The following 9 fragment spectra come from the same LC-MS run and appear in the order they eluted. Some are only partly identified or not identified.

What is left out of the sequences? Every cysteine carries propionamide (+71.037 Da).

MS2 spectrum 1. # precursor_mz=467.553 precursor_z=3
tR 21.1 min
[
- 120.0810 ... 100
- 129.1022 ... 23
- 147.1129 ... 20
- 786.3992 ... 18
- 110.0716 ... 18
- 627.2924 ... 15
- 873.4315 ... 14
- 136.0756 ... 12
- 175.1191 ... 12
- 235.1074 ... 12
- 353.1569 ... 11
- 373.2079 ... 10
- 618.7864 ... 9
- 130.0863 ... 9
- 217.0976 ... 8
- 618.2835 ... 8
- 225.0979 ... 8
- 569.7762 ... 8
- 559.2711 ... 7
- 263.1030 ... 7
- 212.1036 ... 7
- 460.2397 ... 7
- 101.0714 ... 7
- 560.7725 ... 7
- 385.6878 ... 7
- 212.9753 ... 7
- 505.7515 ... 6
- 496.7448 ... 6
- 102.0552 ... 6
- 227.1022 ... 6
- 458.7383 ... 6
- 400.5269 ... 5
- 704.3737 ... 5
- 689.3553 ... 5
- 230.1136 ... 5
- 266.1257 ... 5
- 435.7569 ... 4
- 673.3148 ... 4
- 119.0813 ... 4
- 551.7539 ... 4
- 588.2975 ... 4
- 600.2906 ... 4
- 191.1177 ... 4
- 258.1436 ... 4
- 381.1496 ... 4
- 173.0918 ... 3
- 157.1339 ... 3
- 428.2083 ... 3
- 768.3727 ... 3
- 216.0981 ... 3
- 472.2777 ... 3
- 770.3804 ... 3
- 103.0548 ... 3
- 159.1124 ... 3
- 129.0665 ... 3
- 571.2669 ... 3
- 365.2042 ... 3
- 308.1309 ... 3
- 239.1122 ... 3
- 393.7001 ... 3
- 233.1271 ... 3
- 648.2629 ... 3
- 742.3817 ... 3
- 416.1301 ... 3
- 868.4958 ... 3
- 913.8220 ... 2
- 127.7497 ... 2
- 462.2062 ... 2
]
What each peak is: 147.1129 is y1 +K, 373.2079 is y3 +PE, 460.2397 is y4 +S, 588.2975 is y5 +Q, 786.3992 is y7 +PT, 393.7001 is y7^2, 873.4315 is y8 +S, 505.7515 is y9^2 +H, 569.7762 is y11^2 +GA, 627.2924 is y12^2 +N[Deamidated], 263.1030 is b2 +FN[Deamidated], 308.1309 is b6^2, 129.1022 is y1-18, 130.0863 is y1-17, 258.1436 is y2-18, 571.2669 is y5-17, 496.7448 is y9-18^2, 560.7725 is y11-18^2, 618.2835 is y12-18^2, 462.2062 is b9-18^2, 235.1074 is a2, 129.0665 is GA internal, 212.1036 is TQ-18 internal, 216.0981 is QS internal, 225.0979 is HS internal, 227.1022 is PE internal, 230.1136 is TQ internal, 266.1257 is GAH internal, 353.1569 is GAHS internal, 381.1496 is N[Deamidated]GAH internal, 101.0714 is immonium Q, 102.0552 is immonium E, 110.0716 is immonium H, 120.0810 is immonium F, 618.7864 is y12-18^2 M+1
Assignment: FN[Deamidated]GAHSPTQSPEK
ID confidence: secure
Also possible: none in contention
PTMs: deamidation on N2
Bond coverage: 9 of 12
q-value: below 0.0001
Precursor neutral mass: 1399.637 Da

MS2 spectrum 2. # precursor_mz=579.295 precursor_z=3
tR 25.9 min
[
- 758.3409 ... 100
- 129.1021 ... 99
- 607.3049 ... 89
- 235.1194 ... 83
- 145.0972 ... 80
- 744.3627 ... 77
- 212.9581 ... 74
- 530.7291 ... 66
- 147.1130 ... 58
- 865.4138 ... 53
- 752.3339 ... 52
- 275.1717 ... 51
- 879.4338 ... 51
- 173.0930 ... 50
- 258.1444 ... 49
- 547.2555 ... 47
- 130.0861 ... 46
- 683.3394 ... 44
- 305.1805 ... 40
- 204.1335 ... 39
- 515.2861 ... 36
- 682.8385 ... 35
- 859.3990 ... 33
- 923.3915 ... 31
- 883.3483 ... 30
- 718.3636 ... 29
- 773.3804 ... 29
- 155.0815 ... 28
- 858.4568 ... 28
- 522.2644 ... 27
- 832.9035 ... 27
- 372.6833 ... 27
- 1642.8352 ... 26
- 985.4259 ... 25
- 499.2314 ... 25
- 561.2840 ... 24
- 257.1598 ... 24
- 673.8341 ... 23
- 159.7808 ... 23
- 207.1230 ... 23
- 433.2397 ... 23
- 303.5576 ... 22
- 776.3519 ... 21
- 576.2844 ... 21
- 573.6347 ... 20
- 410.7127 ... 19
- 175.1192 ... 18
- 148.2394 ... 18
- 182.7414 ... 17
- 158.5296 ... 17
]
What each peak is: 147.1130 is y1 +K, 204.1335 is y2 +G, 305.1805 is y3 +T, 433.2397 is y5 +GA, 607.3049 is y7 +SS, 744.3627 is y8 +H, 372.6833 is y8^2, 682.8385 is y13^2, 718.3636 is y14^2 +A, 173.0930 is b2 +AT, 879.4338 is b8, 129.1021 is y1-18, 130.0861 is y1-17, 673.8341 is y13-18^2, 773.3804 is y15-18^2, 155.0815 is b2-18, 145.0972 is a2, 683.3394 is y13^2 M+1
Assignment: ATQAHE[Methyl]NIIHSSGATGK
ID confidence: outside chance
Also possible: none in contention
Precursor neutral mass: 1734.863 Da

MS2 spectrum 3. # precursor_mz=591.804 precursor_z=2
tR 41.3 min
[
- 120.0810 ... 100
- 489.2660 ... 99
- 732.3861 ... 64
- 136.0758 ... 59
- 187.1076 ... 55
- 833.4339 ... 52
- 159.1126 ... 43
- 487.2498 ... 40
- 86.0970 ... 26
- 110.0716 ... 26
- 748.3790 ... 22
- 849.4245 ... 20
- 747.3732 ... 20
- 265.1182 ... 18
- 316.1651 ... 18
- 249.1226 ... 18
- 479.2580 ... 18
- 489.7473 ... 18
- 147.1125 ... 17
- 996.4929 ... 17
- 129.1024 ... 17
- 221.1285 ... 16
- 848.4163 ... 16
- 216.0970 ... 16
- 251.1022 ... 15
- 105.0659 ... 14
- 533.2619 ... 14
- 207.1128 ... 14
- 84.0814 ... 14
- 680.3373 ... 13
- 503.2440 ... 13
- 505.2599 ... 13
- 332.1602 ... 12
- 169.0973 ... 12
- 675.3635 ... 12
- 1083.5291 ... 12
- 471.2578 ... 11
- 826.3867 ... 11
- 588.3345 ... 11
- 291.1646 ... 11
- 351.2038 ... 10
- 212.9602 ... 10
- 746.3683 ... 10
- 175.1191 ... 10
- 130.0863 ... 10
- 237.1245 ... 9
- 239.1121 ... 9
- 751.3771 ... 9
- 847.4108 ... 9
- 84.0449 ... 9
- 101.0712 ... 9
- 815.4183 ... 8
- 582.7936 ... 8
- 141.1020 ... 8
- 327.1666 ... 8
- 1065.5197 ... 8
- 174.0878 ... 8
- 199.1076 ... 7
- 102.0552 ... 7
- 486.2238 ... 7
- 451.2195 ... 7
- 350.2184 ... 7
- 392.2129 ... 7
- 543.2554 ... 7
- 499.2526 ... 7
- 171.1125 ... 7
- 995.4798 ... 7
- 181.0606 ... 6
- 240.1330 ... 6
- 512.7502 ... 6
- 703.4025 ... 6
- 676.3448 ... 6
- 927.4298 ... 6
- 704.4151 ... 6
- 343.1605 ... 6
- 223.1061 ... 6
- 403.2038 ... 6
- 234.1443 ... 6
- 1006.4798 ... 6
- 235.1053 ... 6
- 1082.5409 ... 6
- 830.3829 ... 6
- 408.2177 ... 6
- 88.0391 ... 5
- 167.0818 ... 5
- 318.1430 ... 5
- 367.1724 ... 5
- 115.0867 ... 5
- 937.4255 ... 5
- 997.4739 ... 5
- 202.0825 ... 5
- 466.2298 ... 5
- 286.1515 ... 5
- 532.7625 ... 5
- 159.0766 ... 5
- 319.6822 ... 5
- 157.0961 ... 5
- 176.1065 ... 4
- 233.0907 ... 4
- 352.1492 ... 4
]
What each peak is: -
Assignment: no confident match
Precursor neutral mass: 1181.593 Da

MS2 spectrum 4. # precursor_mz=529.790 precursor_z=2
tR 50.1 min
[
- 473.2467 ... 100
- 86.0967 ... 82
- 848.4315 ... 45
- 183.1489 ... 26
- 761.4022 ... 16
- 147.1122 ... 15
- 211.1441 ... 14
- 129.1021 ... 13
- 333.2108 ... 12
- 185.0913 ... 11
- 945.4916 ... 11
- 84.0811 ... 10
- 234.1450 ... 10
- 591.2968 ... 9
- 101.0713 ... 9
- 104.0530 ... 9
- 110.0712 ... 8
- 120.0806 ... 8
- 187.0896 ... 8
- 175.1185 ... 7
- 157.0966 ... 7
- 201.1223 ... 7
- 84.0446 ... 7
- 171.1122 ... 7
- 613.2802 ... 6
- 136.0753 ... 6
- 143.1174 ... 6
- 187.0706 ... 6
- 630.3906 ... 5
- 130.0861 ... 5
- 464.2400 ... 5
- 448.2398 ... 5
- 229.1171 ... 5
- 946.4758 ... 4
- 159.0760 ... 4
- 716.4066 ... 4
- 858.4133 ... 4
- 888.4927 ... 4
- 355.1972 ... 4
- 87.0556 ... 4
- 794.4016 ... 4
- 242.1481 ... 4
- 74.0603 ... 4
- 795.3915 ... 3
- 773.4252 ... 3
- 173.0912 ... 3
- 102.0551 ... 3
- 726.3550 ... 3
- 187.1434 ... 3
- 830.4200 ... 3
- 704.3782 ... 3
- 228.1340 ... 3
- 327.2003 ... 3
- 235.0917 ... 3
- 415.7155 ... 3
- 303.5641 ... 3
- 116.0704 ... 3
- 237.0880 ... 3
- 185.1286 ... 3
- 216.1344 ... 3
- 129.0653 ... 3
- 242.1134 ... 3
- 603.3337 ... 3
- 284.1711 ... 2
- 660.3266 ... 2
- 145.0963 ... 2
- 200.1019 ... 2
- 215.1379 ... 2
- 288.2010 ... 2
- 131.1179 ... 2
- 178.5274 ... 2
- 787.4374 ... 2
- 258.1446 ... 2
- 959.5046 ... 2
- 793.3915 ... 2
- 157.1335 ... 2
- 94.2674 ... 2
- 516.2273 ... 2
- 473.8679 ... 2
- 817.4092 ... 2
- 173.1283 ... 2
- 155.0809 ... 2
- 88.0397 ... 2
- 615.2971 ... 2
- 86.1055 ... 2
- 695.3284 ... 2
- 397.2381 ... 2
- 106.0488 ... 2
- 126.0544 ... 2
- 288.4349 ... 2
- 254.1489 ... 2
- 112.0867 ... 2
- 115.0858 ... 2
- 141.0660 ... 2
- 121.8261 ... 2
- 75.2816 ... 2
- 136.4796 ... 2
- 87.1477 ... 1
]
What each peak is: 147.1122 is y1 +K, 234.1450 is y2 +S, 333.2108 is y3 +V, 448.2398 is y4 +D, 591.2968 is y5 +E[Methyl], 704.3782 is y6 +L, 761.4022 is y7 +G, 848.4315 is y8 +S, 945.4916 is y9 +P, 473.2467 is y9^2, 211.1441 is b2 +LP, 355.1972 is b4 +SG, 726.3550 is b7 +LE[Methyl]D, 129.1021 is y1-18, 130.0861 is y1-17, 216.1344 is y2-18, 830.4200 is y8-18, 415.7155 is y8-18^2, 464.2400 is y9-18^2, 183.1489 is a2, 327.2003 is a4, 143.1174 is GL-28 internal, 157.0966 is PS-28 internal, 171.1122 is GL internal, 185.0913 is PS internal, 242.1134 is PSG internal, 258.1446 is SGL internal, 613.2802 is PSGLE[Methyl]D internal, 84.0811 is immonium K-17, 86.0967 is immonium L/I, 88.0397 is immonium D
Assignment: LPSGLE[Methyl]DVSK
ID confidence: probable
Also possible: none in contention
PTMs: methylation on E6
Bond coverage: 9 of 9
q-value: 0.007
Precursor neutral mass: 1057.565 Da

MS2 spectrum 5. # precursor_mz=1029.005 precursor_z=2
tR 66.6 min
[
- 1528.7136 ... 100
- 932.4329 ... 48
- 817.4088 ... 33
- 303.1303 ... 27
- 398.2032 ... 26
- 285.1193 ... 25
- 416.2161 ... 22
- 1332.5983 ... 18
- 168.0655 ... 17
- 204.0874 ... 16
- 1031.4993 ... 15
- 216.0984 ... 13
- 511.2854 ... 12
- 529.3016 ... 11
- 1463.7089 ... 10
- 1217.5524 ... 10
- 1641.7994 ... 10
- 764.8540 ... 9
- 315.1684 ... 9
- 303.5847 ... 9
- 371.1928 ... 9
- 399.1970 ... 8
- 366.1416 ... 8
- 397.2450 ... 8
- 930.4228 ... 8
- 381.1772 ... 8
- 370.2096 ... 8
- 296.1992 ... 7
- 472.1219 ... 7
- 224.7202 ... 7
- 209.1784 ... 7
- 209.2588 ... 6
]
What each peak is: 817.4088 is y7, 932.4329 is y8 +N[Deamidated], 1031.4993 is y9 +V, 1217.5524 is y11 +DA, 1332.5983 is y12 +D, 1528.7136 is y14 +PV, 764.8540 is y14^2, 1641.7994 is y15 +L, 216.0984 is b2 +TN, 303.1303 is b3 +S, 416.2161 is b4 +L, 529.3016 is b5 +L, 285.1193 is b3-18, 398.2032 is b4-18, 511.2854 is b5-18, 315.1684 is NSL internal
Assignment: TNSLLPVDDAVN[Deamidated]GLNEEQK
ID confidence: secure
Also possible: none in contention
PTMs: deamidation on N12
Bond coverage: 9 of 18
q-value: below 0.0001
Precursor neutral mass: 2055.995 Da

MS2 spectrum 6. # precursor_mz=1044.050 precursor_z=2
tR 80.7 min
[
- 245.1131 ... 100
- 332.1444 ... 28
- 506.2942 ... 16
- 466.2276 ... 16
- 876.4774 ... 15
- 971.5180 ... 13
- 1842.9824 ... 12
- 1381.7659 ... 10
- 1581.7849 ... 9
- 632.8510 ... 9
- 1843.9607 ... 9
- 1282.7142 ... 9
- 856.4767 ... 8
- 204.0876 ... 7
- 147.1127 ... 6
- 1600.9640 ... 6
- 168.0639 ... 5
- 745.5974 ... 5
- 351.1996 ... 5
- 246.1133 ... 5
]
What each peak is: 245.1131 is y2 +PE, 332.1444 is y3 +S, 1581.7849 is y16, 506.2942 is b4, 971.5180 is b9, 1282.7142 is b12 +PTL, 1381.7659 is b13 +V, 1842.9824 is b18, 632.8510 is b12-18^2, 351.1996 is PPGV internal, 466.2276 is PPGVD internal
Assignment: KYTLPPGVDPTLVSSSLSPE
ID confidence: probable
Also possible: none in contention
PTMs: none
Bond coverage: 6 of 19
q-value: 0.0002
Precursor neutral mass: 2086.085 Da

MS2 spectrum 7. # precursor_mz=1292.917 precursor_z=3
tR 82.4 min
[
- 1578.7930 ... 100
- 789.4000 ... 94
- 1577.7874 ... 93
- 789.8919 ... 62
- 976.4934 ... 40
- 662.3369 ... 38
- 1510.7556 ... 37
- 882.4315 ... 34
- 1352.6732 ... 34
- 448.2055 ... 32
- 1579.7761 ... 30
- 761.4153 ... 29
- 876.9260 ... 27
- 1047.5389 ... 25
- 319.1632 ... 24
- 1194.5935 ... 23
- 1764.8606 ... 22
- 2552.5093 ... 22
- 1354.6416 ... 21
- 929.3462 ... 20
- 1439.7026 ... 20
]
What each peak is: 319.1632 is y3 +GDK, 448.2055 is y4 +E, 662.3369 is y6 +TL, 761.4153 is y7 +V, 976.4934 is y9 +SQ, 1047.5389 is y10 +A, 1194.5935 is y11 +F, 1352.6732 is y13 +GT, 1577.7874 is y15 +PQ, 789.4000 is y15^2, 882.4315 is y16^2 +W, 929.3462 is b8-17, 1578.7930 is y15 M+1
Assignment: QAIDDDCNQTGQM[Oxidation]TAGFLDWPQGTFASQVTLEGDK via the M+2 peak
ID confidence: favoured
Also possible: none in contention
Precursor neutral mass: 3875.729 Da (M+2 peak)

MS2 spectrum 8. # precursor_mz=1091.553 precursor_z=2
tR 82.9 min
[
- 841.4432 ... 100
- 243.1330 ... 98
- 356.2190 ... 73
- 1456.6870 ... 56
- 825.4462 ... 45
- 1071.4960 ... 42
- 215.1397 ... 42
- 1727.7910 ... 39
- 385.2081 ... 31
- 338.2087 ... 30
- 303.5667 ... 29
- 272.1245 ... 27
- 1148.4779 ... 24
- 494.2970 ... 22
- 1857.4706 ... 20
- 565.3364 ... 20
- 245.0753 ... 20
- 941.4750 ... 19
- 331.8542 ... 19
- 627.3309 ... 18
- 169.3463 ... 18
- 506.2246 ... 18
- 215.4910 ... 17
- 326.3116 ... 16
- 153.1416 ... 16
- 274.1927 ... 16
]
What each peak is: 494.2970 is y4, 565.3364 is y5 +A, 841.4432 is y7 +P[Oxidation]Y, 1071.4960 is y9 +DD, 1456.6870 is y13, 1727.7910 is y16 +GDV, 243.1330 is b2 +EI, 356.2190 is b3 +L, 627.3309 is b6 +VGD, 338.2087 is b3-18, 215.1397 is a2, 272.1245 is VGD internal, 385.2081 is LVGD internal
Assignment: EILVGDVGQTVDDP[Oxidation]YATFVK
ID confidence: outside chance
Also possible: none in contention
Precursor neutral mass: 2181.091 Da

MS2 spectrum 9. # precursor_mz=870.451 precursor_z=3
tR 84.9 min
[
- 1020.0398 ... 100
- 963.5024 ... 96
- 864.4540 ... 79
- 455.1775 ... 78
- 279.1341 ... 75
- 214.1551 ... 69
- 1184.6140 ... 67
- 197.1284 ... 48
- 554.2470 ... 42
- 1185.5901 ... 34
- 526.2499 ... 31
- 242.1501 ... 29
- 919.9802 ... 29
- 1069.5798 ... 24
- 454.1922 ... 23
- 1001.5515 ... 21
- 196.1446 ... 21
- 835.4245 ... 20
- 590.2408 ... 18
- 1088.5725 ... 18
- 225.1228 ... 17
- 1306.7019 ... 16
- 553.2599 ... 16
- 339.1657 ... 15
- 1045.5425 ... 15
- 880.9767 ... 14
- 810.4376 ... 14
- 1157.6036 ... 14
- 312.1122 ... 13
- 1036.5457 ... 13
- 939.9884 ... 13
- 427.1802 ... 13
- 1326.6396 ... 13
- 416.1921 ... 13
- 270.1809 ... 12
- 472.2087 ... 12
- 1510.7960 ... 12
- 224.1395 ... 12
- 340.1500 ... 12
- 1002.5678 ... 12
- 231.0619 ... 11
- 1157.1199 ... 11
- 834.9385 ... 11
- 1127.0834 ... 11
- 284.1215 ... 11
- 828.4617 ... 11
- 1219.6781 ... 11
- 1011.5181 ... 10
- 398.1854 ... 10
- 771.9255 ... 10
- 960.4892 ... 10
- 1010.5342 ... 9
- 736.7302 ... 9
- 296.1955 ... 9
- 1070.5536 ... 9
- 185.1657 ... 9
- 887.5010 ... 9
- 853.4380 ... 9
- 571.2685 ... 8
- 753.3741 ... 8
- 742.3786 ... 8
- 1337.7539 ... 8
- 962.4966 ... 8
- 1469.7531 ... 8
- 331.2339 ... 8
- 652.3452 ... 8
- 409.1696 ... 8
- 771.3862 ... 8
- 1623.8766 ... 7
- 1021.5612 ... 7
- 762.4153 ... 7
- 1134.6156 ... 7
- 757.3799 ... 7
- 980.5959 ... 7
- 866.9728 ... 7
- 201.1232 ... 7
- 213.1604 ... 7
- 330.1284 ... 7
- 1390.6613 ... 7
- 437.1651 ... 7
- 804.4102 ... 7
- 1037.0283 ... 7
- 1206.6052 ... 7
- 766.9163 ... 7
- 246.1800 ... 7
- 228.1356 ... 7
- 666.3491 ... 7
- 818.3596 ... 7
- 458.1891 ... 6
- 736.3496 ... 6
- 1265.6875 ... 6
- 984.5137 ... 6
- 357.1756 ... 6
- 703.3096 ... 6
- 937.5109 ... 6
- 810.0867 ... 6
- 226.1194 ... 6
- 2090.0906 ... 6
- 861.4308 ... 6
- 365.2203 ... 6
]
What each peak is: 279.1341 is y2 +PY, 416.1921 is y3 +H, 590.2408 is y4 +C, 818.3596 is y6 +VE, 1326.6396 is y11, 834.9385 is y14^2 +SVR, 919.9802 is y16^2 +VA, 963.5024 is y17^2 +S, 1020.0398 is y18^2 +L, 1069.5798 is y19^2 +V, 1127.0834 is y20^2 +D, 1184.6140 is y21^2 +D, 242.1501 is b2 +QI, 357.1756 is b3 +D, 472.2087 is b4 +D, 571.2685 is b5 +V, 771.3862 is b7 +LS, 398.1854 is y3-18, 861.4308 is y15-18^2, 224.1395 is b2-18, 225.1228 is b2-17, 339.1657 is b3-18, 340.1500 is b3-17, 454.1922 is b4-18, 455.1775 is b4-17, 553.2599 is b5-18, 554.2470 is b5-17, 666.3491 is b6-18, 753.3741 is b7-18, 853.4380 is b8-17, 1010.5342 is b10-18, 1011.5181 is b10-17, 1265.6875 is b12-18, 766.9163 is b15-18^2, 887.5010 is b17-18^2, 937.5109 is b18-17^2, 1001.5515 is b19-18^2, 1088.5725 is b20-18^2, 1157.1199 is b21-18^2, 1157.6036 is b21-17^2, 214.1551 is a2, 864.4540 is parent-18^3, 185.1657 is VL-28 internal, 201.1232 is LS internal, 213.1604 is VL internal, 228.1356 is QV internal, 231.0619 is DD internal, 312.1122 is CH internal, 330.1284 is DDV internal
Assignment: QIDDVLSVASVRPAVLQVECHPY
ID confidence: secure
Also possible: none in contention
PTMs: only the fixed ones
Bond coverage: 12 of 22
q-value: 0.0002
Precursor neutral mass: 2608.331 Da

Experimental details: The sample comes from Bos taurus. Experimental condition: strain: German Holstein; material: kidney cortex and medulla; medium: total mixed ration, 15% crude protein. Digested with trypsin. Acquired on Q Exactive HF.